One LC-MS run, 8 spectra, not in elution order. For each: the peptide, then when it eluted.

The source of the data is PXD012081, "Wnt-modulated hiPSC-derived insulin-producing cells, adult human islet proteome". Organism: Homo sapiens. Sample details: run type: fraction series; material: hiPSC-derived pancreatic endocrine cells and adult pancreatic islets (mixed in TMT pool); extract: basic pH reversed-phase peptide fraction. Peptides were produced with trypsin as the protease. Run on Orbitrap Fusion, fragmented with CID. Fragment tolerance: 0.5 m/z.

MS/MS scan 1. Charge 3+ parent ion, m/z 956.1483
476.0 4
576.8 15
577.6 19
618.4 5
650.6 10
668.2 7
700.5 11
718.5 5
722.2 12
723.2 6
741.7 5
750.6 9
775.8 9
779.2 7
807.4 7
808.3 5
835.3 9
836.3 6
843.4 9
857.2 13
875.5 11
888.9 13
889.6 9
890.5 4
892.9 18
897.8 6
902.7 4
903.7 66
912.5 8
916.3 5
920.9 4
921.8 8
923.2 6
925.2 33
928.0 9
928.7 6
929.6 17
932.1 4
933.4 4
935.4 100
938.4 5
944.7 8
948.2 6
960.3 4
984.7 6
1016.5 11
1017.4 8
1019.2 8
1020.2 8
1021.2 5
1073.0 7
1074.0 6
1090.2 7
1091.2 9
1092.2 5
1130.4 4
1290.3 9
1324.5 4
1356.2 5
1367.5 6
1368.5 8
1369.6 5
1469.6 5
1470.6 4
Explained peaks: 576.8 b6 2+; 650.6 b7 2+; 722.2 y5; 723.2 y5 iso1; 750.6 b9 2+; 775.8 y14-NH3 2+ or y14-H2O 2+; 807.4 b11 2+; 835.3 y6; 888.9 b12 2+; 933.4 b4-NH3; 1016.5 b15 2+; 1073.0 b16 2+; 1367.5 y12
Putative IDs:
1. (tmt)-AK(tmt)YESDM(ox)VTGGYAALINLC(cam)C(cam)R, probability 99%
Eluted at 122.4 min

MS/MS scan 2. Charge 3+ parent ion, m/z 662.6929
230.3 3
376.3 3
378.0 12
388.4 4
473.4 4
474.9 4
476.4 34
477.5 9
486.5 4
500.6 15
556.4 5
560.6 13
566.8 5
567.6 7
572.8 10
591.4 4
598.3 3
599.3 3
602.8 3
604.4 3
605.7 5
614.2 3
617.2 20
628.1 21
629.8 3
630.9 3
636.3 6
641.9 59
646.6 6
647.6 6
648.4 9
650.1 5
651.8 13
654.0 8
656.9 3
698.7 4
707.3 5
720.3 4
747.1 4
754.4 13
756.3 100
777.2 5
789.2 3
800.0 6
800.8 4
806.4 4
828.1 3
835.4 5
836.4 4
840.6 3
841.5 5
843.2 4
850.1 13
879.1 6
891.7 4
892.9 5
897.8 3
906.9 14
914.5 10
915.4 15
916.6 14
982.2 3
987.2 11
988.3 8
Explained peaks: 388.4 b2; 476.4 y4; 477.5 y4 iso1; 500.6 b8 2+; 556.4 b4; 572.8 y9 2+; 591.4 y5; 628.1 y10-H2O 2+; 756.3 b12 2+; 800.0 y14 2+; 806.4 b13 2+; 835.4 y15 2+; 850.1 b14 2+; 906.9 b15 2+
Putative IDs:
1. (tmt)-SAPAASERPLWDTSLR, probability 99%
Eluted at 64.8 min

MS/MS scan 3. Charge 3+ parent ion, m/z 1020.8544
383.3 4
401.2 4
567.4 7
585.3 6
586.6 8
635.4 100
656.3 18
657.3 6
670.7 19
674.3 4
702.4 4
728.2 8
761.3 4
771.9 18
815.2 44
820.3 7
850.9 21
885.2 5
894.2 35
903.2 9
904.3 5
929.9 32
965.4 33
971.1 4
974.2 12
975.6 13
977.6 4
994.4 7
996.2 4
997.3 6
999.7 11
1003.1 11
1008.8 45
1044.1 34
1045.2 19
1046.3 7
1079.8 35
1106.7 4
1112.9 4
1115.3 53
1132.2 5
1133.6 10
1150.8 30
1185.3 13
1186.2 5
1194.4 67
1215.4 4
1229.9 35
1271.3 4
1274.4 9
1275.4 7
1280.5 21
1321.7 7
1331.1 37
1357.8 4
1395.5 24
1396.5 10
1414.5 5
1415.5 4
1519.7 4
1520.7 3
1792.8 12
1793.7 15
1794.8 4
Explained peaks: 401.2 b4; 586.6 y8 2+; 670.7 y10 2+; 674.3 b7; 728.2 y11 2+; 761.3 b8; 815.2 y13 2+ or b9-NH3; 850.9 y14 2+; 894.2 y15 2+; 903.2 b10; 904.3 b10 iso1; 929.9 y16 2+; 965.4 y17 2+; 974.2 b11; 999.7 y18-H2O 2+ or y18-NH3 2+; 1008.8 y18 2+; 1044.1 y19 2+; 1079.8 y20 2+; 1115.3 y21 2+; 1132.2 b13; 1150.8 y22 2+; 1185.3 b14-H2O or y23-H2O 2+; 1194.4 y23 2+; 1229.9 y24 2+; 1274.4 b15; 1275.4 b15 iso1; 1280.5 y25 2+; 1331.1 y26 2+; 1395.5 b28 2+; 1414.5 b17-H2O; 1415.5 b17-H2O iso1; 1519.7 b18; 1520.7 b18 iso1; 1792.8 b21; 1793.7 b21 iso1
Putative IDs:
1. (ac)-ADTATTASAAAASAASASSDAPPFQLGK(tmt)PR, probability 99%
Eluted at 132.6 min

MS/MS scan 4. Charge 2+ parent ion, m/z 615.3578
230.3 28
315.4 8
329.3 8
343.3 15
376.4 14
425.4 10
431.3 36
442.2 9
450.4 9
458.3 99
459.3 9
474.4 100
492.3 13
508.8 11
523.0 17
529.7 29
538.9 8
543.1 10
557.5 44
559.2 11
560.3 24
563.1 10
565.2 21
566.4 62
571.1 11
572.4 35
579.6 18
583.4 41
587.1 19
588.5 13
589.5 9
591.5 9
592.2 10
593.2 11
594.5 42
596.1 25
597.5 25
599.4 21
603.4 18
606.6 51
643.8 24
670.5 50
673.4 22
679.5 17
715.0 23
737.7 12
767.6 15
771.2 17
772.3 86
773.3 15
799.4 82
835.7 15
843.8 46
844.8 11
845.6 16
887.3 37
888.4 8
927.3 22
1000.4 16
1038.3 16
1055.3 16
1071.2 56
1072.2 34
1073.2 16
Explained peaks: 343.3 b1; 431.3 y3; 458.3 b2; 459.3 b2 iso1; 557.5 b3; 560.3 y4; 606.6 p-H2O 2+; 670.5 b4; 673.4 y5; 772.3 y6; 773.3 y6 iso1; 799.4 b5; 887.3 y7; 888.4 y7 iso1
Putative IDs:
1. (tmt)-LDVLEQQR, probability 99%
Eluted at 57.8 min

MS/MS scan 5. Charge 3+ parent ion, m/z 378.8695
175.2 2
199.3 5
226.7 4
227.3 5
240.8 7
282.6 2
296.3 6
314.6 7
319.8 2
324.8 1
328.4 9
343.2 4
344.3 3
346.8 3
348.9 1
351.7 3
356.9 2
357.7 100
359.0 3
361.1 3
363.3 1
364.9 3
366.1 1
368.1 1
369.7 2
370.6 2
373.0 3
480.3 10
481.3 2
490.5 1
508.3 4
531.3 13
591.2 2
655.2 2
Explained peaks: 240.8 b2 2+; 328.4 y5 2+; 343.2 b1; 373.0 p-H2O 3+; 480.3 b2; 481.3 b2 iso1; 508.3 y4
Putative IDs:
1. (tmt)-LHM(ox)EGFR, probability 95%
Eluted at 17.5 min

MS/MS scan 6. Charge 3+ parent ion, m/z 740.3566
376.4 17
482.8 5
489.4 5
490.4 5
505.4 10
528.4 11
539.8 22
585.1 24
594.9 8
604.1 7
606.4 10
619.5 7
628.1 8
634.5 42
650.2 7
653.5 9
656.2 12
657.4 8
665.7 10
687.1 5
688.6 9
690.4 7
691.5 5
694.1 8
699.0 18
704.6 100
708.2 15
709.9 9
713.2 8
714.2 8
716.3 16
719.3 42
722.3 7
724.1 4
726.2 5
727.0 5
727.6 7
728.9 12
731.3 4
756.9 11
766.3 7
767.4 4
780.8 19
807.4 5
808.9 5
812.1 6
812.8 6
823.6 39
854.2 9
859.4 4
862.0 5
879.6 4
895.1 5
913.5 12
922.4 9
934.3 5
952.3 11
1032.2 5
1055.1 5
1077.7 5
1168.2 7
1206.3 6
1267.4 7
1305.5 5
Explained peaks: 376.4 y1; 505.4 y2; 528.4 b6 2+; 585.1 b7 2+; 606.4 y3; 634.5 b8 2+; 699.0 b9 2+; 807.4 b11 2+; 823.6 y5; 913.5 b13-H2O 2+; 922.4 b13 2+ or y13-H2O 2+
Putative IDs:
1. (tmt)-QDMYQC(cam)LVEGC(cam)TEK(tmt), probability 99%
Eluted at 86.5 min

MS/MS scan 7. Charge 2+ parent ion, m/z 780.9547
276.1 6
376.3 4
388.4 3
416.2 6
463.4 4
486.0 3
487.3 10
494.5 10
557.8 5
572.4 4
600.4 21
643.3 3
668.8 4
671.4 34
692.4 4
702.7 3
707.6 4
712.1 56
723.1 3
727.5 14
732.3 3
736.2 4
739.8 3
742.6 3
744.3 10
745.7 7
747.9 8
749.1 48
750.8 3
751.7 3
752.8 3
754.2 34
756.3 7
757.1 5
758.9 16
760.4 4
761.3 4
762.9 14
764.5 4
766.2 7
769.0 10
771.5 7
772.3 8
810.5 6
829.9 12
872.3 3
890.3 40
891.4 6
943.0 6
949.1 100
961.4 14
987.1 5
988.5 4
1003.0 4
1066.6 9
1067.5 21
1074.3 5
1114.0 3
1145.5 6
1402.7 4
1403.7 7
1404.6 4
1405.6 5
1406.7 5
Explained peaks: 376.3 y1; 416.2 b2; 463.4 y2; 487.3 b3; 572.4 a4; 600.4 b4; 671.4 b5; 692.4 y4; 772.3 p-H2O 2+; 890.3 y6; 891.4 y6 iso1; 961.4 y7
Putative IDs:
1. (tmt)-GEALAPTTQSK(tmt), probability 98%
Eluted at 32.6 min

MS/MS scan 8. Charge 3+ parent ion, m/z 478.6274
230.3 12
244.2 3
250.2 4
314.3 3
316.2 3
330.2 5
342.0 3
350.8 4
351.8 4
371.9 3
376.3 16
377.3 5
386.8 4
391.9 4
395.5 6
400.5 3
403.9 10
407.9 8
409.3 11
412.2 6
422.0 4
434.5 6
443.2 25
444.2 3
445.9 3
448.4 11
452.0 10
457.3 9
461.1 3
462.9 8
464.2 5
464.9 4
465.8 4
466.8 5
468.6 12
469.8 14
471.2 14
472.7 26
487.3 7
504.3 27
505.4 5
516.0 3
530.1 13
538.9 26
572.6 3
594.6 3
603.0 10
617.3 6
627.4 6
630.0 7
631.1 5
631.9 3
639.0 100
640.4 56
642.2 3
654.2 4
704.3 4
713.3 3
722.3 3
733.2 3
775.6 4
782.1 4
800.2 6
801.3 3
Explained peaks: 376.3 y1; 377.3 y1 iso1; 409.3 b5 2+; 468.6 y6 2+; 472.7 p-H2O 3+; 504.3 y2; 505.4 y2 iso1; 530.1 b7 2+; 617.3 y3; 775.6 y5
Putative IDs:
1. (tmt)-LRC(cam)ASIQK(tmt), probability 99%
Eluted at 34.5 min